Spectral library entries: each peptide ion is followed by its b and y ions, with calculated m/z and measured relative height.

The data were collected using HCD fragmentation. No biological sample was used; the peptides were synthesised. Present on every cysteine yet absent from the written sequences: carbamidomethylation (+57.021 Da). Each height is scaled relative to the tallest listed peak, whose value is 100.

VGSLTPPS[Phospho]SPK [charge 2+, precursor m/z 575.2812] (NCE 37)
147.113 62 y1
157.097 66 b2
244.129 94 b3
244.166 35 y2
331.198 10 y3
346.654 24 y6(2+)
357.213 10 b4
498.196 13 y4
692.302 100 y6
793.349 14 y7

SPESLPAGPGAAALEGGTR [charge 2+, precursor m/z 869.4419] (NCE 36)
175.119 4 y1
185.092 19 b2
314.135 26 b3
390.210 17 y4
401.167 21 b4
500.265 3 y11(2+)
514.251 4 b5
519.252 4 y5
528.775 2 y12(2+)
612.820 5 y14(2+)
632.336 5 y6
703.373 8 y7
774.410 9 y8
845.448 4 y9
902.469 4 y10
999.522 17 y11
1056.543 19 y12
1127.580 10 y13
1224.633 100 y14
1337.717 3 y15
1424.749 4 y16

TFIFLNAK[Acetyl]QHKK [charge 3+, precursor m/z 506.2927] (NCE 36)
147.113 48 y1
249.123 79 b2
275.208 17 y2
391.238 16 y6(2+)
412.267 34 y3
448.259 48 y7(2+)
504.801 60 y8(2+)
540.325 18 y4
578.335 95 y9(2+)
634.877 34 y10(2+)
710.431 36 y5
781.468 48 y6
895.511 100 y7
1008.595 61 y8
1155.663 20 y9

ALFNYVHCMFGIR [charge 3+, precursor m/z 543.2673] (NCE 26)
175.119 2 y1
185.128 12 b2
332.197 1 b3
345.224 2 y3
460.715 7 y7(2+)
492.293 3 y4
510.249 7 y8(2+)
591.781 9 y9(2+)
623.333 2 y5
648.802 23 y10(2+)
722.337 100 y11(2+)
778.879 4 y12(2+)
783.364 6 y6
920.423 9 y7
1019.491 3 y8

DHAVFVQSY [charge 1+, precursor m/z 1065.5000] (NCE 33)
182.081 2 y1
253.093 46 b2
324.130 100 b3
397.172 2 y3
423.199 60 b4
570.267 38 b5
669.336 15 b6
797.394 4 b7
884.426 2 b8

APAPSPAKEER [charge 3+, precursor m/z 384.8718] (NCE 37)
169.097 69 b2
175.119 40 y1
281.153 4 y4(2+)
304.162 22 y2
316.672 6 y5(2+)
337.187 4 b4
365.198 76 y6(2+)
408.714 22 y7(2+)
433.204 31 y3
457.241 8 y8(2+)
561.299 48 y4
632.336 56 y5
729.389 100 y6
816.421 47 y7
913.474 20 y8

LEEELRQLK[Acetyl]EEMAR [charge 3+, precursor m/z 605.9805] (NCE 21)
243.134 24 b2
372.177 2 b3
377.197 2 y3
403.197 1 y6(2+)
449.735 3 b7(2+)
459.739 1 y7(2+)
501.219 1 b4
591.330 11 b9(2+)
601.819 8 y9(2+)
635.282 12 y5
655.851 4 b10(2+)
658.361 10 y10(2+)
720.372 2 b11(2+)
722.882 16 y11(2+)
770.404 1 b6
787.404 100 y12(2+)
805.387 6 y6
851.925 26 y13(2+)
898.463 3 b7
1011.547 2 b8

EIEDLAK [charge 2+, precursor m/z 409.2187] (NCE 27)
147.113 27 y1
218.150 50 y2
243.134 3 b2
331.234 27 y3
344.697 4 y6(2+)
446.261 52 y4
575.304 100 y5
688.388 3 y6

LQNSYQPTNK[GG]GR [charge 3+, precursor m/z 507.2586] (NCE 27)
232.140 6 y2
242.150 25 b2
294.664 1 y4(2+)
356.193 4 b3
393.714 43 y6(2+)
443.225 8 b4
457.744 2 y7(2+)
474.278 6 y3
539.275 3 y8(2+)
582.791 5 y9(2+)
588.321 20 y4
606.288 10 b5
639.813 14 y10(2+)
689.369 12 y5
703.842 4 y11(2+)
734.347 6 b6
786.422 100 y6
914.480 8 y7
1077.544 2 y8

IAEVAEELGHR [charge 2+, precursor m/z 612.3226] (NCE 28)
175.119 11 y1
185.128 59 b2
312.178 8 y2
314.171 75 b3
369.199 28 y3
370.688 1 y6(2+)
406.206 8 y7(2+)
413.239 18 b4
455.741 18 y8(2+)
482.283 20 y4
484.277 7 b5
520.262 51 y9(2+)
555.781 55 y10(2+)
611.326 26 y5
613.319 4 b6
740.369 45 y6
742.362 5 b7
811.406 100 y7
855.446 2 b8
910.474 41 y8
1039.517 33 y9
1049.526 2 b10
1110.554 13 y10

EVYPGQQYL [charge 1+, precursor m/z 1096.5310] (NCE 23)
423.224 1 y3
546.256 1 b5
674.314 6 b6
705.357 100 y6
802.373 11 b7
868.420 29 y7
965.436 9 b8

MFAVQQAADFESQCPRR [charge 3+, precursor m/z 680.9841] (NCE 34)
175.119 54 y1
279.116 77 b2
350.153 77 b3
402.201 11 y6(2+)
428.273 7 y3
449.222 5 b4
540.256 100 y8(2+)
597.770 9 y9(2+)
633.288 20 y10(2+)
668.807 47 y11(2+)
732.836 49 y12(2+)
796.865 70 y13(2+)
803.394 10 y6
846.400 56 y14(2+)
847.413 25 b8
881.918 95 y15(2+)
955.452 23 y16(2+)
1079.505 25 y8

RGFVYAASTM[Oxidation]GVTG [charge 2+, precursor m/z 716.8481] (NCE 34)
177.087 91 y2
383.206 34 b7(2+)
460.267 15 b4
477.246 25 b9(2+)
623.330 34 b5
694.367 65 b6
765.404 100 b7
852.436 42 b8
953.484 48 b9
1100.519 28 b10
1157.541 85 b11

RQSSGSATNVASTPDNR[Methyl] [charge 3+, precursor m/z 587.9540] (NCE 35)
189.135 8 y1
258.132 14 y4(2+)
258.630 2 b5(2+)
285.167 4 b2
303.178 71 y2
308.656 3 y5(2+)
337.664 5 b7(2+)
372.199 2 b3
388.188 9 b8(2+)
418.204 6 y3
445.210 7 b9(2+)
459.231 3 b4
494.744 22 b10(2+)
515.257 49 y4
516.253 16 b5
603.284 20 b6
616.305 18 y5
674.322 40 b7
703.337 70 y6
730.342 4 b15(2+)
739.348 3 y15(2+)
774.374 81 y7
775.369 43 b8
873.442 9 y8
889.412 100 b9
987.485 4 y9
988.481 7 b10
1059.518 3 b11